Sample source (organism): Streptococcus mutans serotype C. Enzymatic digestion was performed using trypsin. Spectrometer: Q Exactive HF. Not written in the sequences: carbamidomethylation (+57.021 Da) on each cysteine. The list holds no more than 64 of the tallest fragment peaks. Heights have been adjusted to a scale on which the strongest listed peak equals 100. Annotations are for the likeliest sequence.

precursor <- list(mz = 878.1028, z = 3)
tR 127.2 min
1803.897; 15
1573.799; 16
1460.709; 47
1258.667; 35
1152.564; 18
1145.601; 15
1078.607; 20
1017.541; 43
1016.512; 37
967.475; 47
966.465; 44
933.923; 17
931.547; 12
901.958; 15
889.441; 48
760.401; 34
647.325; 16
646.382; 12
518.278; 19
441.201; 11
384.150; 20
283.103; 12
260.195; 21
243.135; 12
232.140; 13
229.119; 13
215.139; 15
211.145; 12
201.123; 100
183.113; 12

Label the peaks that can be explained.
b2-H2O 183.113 | b2 201.123 | int(VE) 229.119 | y2 260.195 | y4 518.278 | y5 647.325 | y6 760.401 | y7 889.441 | y15(2+) 901.958 | y16(2+) 966.465 | y8 1017.541 | y9 1145.601 | y10 1258.667 | y12 1460.709 | y13 1573.799

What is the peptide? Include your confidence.
SLEGNTVENDLSDIQKEIEEELK (firm)